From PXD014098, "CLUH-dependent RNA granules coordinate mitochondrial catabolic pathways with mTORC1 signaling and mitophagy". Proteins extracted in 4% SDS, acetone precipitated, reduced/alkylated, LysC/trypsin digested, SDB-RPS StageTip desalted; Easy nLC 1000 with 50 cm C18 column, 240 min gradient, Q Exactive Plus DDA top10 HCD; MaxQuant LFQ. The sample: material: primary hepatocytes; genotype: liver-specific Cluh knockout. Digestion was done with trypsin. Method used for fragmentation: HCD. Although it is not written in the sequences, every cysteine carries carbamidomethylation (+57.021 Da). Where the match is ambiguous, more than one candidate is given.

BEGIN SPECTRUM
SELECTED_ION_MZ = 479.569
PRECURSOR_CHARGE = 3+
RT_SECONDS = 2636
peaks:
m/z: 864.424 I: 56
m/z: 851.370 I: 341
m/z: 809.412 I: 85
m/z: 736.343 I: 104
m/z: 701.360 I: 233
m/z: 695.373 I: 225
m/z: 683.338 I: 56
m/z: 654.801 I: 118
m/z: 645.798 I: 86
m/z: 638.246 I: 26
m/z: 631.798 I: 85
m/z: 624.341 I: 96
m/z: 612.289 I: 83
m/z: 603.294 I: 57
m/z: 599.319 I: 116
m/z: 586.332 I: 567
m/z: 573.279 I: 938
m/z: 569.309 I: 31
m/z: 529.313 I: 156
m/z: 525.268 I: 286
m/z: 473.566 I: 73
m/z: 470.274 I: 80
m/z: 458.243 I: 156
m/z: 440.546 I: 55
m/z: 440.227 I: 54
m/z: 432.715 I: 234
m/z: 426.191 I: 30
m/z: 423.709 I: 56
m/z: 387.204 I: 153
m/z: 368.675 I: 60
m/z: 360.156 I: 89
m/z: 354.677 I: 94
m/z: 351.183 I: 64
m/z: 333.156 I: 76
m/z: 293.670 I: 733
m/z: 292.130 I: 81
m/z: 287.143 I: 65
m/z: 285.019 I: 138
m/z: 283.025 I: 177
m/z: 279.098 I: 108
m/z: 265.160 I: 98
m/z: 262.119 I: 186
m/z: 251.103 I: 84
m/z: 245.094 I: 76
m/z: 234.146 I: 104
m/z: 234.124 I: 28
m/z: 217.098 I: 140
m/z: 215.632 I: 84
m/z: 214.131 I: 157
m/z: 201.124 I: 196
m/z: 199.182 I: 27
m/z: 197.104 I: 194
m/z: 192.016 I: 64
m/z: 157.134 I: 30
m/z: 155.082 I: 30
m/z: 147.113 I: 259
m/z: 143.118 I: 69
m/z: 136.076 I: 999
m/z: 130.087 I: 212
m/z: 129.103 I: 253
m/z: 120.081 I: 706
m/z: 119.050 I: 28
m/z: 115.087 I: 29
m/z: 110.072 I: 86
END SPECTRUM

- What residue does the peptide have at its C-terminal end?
  Lysine, written K.

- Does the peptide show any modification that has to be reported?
  Yes. Reportable: deamidation on N7.

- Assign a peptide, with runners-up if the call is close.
  GRPFDYN[+0.9840]GPREK
Est. probability: 99%

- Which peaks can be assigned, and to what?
  imm F (120.081) | y1-H2O (129.103) | y1-NH3 (130.087) | imm Y (136.076) | y1 (147.113) | int. GP (155.082) | b2-NH3 (197.104) | b2 (214.131) | int. DY-CO (251.103) | y4 2+ (265.160) | int. DY (279.098) | b5 2+ (287.143) | y5 2+ (293.670) | y6 2+ (351.183) | int. PFD (360.156) | b6 2+ (368.675) | y7-H2O 2+ (423.709) | b7 2+ (426.191) | y7 2+ (432.715) | int. GPRE (440.227) | parent-H2O 3+ (473.566) | y4 (529.313) | y5-NH3 (569.309) | b5 (573.279) | y5 (586.332) | y10 2+ (612.289) | int. PFDYN[+0.9840] (638.246) | b11 2+ (645.798) | y6 (701.360) | b6 (736.343) | b7 (851.370) | y7 (864.424)

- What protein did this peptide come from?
  Protein disulfide-isomerase A4 (Pdia4, P08003), residues 254 to 265.

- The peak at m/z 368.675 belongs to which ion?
  At m/z 368.675: b6 2+, corresponding to the first 6 residues (GRPFDY), charge 2+.